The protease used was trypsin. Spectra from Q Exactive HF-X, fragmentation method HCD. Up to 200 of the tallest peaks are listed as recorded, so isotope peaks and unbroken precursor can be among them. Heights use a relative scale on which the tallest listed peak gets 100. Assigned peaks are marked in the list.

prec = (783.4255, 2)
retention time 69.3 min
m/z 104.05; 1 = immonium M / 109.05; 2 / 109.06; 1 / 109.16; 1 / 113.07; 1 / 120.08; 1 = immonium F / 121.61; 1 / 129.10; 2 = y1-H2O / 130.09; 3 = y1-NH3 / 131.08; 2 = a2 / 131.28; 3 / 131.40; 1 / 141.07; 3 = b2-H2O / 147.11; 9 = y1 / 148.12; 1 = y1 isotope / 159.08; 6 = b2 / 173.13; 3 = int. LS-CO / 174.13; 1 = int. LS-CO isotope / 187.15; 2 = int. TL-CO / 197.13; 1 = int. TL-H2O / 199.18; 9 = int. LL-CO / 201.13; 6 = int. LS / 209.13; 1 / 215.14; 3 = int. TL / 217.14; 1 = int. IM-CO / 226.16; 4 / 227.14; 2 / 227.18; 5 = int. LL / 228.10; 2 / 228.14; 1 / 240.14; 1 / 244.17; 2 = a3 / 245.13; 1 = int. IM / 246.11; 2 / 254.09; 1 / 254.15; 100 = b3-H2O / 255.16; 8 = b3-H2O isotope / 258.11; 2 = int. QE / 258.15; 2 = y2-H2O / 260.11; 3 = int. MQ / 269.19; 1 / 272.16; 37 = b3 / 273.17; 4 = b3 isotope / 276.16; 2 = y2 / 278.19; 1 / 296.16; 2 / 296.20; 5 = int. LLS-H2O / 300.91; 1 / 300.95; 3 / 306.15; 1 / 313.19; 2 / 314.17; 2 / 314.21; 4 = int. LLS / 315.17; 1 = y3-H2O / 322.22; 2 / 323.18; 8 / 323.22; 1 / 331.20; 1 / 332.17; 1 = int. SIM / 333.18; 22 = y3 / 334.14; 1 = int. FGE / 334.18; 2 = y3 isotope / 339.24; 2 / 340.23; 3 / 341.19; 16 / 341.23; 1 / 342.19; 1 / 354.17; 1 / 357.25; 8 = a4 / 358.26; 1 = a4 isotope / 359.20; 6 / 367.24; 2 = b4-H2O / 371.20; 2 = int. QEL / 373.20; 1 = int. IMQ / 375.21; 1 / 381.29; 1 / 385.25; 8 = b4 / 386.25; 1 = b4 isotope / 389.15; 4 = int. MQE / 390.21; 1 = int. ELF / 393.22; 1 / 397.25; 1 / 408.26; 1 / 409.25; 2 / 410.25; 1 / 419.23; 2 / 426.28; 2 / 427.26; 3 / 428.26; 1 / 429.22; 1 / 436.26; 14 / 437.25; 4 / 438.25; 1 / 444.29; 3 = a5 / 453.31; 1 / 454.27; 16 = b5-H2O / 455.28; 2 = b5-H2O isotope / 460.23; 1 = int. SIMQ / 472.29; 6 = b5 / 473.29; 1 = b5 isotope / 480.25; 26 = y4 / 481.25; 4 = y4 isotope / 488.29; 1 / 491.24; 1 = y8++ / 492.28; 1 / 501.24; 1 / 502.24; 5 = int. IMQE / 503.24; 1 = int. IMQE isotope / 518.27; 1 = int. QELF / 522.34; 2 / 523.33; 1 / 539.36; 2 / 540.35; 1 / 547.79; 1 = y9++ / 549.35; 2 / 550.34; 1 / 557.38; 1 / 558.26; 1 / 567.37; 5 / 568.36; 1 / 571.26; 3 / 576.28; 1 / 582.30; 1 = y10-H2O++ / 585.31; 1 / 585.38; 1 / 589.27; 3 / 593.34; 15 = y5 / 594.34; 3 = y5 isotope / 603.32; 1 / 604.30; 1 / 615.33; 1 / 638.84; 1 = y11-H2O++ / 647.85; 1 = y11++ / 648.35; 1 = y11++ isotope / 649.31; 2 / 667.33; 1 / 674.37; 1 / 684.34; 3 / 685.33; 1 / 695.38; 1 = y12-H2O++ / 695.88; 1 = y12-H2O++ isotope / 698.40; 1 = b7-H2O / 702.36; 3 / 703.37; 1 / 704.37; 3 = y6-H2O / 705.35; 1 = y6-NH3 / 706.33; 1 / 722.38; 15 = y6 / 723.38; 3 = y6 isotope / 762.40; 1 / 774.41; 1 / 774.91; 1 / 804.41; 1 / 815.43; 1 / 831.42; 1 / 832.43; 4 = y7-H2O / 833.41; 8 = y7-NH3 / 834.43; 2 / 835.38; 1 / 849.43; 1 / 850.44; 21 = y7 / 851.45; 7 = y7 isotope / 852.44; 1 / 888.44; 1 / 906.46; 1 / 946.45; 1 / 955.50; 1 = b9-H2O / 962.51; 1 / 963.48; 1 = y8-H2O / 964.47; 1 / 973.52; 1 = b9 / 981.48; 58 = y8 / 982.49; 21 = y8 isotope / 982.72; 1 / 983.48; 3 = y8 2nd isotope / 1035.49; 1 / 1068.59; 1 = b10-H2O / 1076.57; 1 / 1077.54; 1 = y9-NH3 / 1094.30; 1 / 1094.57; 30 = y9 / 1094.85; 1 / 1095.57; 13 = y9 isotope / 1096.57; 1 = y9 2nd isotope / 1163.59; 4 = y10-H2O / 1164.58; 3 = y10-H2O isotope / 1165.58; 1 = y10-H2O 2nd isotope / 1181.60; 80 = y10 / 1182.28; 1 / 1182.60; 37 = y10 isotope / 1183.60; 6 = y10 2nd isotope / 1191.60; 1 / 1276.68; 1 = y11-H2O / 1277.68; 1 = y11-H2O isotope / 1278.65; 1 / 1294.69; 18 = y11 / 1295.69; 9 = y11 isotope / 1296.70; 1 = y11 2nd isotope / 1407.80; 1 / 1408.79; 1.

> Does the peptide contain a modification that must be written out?
Negative.

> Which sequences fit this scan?
GTLLSIMQELFGEK - almost certain, 99%

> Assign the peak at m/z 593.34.
That peak, m/z 593.34, is y5: the last 5 residues (LFGEK), charge 1+.

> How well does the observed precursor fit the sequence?
The calculated value is m/z 783.4158, and the resulting error is +12.4 ppm.

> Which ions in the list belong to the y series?
y1, y2, y3, y4, y5, y6, y7, y8, y9, y10 and y11.